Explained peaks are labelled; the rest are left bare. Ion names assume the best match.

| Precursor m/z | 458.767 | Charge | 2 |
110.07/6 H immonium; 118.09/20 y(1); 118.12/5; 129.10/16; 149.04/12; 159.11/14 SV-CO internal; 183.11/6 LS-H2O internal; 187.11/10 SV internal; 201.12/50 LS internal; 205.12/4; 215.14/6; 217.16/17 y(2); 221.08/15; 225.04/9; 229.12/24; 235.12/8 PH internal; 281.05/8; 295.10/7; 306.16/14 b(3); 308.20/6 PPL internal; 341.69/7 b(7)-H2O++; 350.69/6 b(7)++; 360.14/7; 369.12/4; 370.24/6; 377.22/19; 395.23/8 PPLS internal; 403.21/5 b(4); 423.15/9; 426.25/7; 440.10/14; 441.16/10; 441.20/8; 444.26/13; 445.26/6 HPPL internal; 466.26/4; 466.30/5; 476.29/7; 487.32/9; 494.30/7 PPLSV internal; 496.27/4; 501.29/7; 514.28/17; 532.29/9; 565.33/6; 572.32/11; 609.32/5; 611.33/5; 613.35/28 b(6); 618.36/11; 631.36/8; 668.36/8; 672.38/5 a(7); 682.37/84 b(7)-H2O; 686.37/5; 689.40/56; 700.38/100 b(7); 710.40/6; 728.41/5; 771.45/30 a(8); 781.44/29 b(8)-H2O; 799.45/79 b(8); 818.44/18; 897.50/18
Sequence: APHPPLSVV (99%)
Mods: none; Elemental formula: C43H69N11O11; Monoisotopic mass: 915.5178 Da; Matched intensity: 56%; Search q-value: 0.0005; From protein: Ras GTPase-activating-like protein IQGAP3 (IQGAP3, Q86VI3)

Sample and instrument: Sample origin: Homo sapiens. No protease was used to prepare these peptides. Instrument for these spectra: Orbitrap Ascend.